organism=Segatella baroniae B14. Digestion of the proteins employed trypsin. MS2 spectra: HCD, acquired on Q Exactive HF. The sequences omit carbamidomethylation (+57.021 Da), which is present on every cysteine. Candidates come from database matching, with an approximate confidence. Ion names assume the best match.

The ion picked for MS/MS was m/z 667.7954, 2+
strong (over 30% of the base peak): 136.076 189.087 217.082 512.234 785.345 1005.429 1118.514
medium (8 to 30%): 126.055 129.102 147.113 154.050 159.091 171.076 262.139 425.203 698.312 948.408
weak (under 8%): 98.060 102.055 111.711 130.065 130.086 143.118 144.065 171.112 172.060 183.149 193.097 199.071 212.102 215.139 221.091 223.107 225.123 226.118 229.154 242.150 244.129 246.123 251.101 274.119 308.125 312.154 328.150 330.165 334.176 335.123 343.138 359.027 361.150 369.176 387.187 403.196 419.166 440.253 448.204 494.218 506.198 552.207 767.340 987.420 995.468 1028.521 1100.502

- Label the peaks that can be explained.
  y_1 +K = 147.11 | y_2 +D = 262.14 | y_3 +Y = 425.20 | y_4 +S = 512.23 | y_5 +W = 698.31 | y_6 +S = 785.35 | y_7 +Y = 948.41 | y_8 +G = 1005.43 | y_9 +L = 1118.51 | b_2 +SE = 217.08 | b_3 +L = 330.17 | b_4 +G = 387.19 | y_1-H2O = 129.10 | y_1-NH3 = 130.09 | y_2-H2O = 244.13 | y_6-H2O = 767.34 | y_8-H2O = 987.42 | y_9-H2O = 1100.50 | b_2-H2O = 199.07 | b_3-H2O = 312.15 | b_4-H2O = 369.18 | a_2 = 189.09 | internal-LG-CO = 143.12 | internal-LG = 171.11 | internal-GY-CO = 193.10 | internal-GY = 221.09 | internal-YS-CO = 223.11 | internal-SW-CO = 246.12 | internal-YS = 251.10 | internal-SW = 274.12 | internal-GYS = 308.13 | internal-LGY = 334.18 | internal-SWS-H2O = 343.14 | internal-SWS = 361.15 | internal-WSYD = 552.21 | imm(E) = 102.06 | imm(Y) = 136.08 | imm(W) = 159.09

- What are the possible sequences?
  SELGYSWSYDK
Chance of being right: 99%

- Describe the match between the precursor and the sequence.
  The deviation from the calculated m/z of 667.7986 is -4.8 ppm.

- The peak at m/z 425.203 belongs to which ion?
  The peak at m/z 425.203 belongs to y_3, i.e. the last 3 residues (YDK), charge 1+.

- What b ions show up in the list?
  b2, b3 and b4.

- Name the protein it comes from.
  Outer membrane protein (PBR_0606, D8DZK0), residues 433 to 443.